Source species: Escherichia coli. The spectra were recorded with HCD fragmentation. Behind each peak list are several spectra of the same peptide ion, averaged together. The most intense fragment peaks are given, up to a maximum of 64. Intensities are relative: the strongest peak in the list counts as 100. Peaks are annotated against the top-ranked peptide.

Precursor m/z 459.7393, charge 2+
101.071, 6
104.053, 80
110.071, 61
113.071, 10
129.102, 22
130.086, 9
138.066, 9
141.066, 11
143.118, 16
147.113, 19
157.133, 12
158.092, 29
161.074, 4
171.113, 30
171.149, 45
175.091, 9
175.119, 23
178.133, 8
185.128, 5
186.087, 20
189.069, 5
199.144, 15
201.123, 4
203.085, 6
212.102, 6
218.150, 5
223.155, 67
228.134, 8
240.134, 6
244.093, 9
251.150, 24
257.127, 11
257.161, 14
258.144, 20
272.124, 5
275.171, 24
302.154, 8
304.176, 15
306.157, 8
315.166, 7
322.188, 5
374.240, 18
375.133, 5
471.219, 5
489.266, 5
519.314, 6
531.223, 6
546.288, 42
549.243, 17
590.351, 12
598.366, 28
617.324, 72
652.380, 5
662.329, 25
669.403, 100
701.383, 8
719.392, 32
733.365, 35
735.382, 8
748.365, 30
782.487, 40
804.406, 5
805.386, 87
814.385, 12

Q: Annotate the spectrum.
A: 147.113 y1+ | 275.171 y2+ | 374.240 y3+ | 489.266 y4+ | 546.288 y5+ | 617.324 y6+ | 748.365 y7+ | 805.386 y8+ | 171.113 b2+ | 302.154 b3+ | 129.102 y1-H2O+ | 130.086 y1-NH3+ | 257.161 y2-H2O+ | 258.144 y2-NH3+ | 143.118 a2+ | 244.093 AGD internal | 272.124 GDV internal | 375.133 MAGD internal | 101.071 imm(Q) | 104.053 imm(M)

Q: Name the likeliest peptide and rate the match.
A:
1. LGMAGDVQK	almost certain

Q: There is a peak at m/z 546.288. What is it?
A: The m/z 546.288 peak is y5+, meaning the last 5 residues (GDVQK), charge 1+.

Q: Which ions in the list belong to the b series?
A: b2 and b3.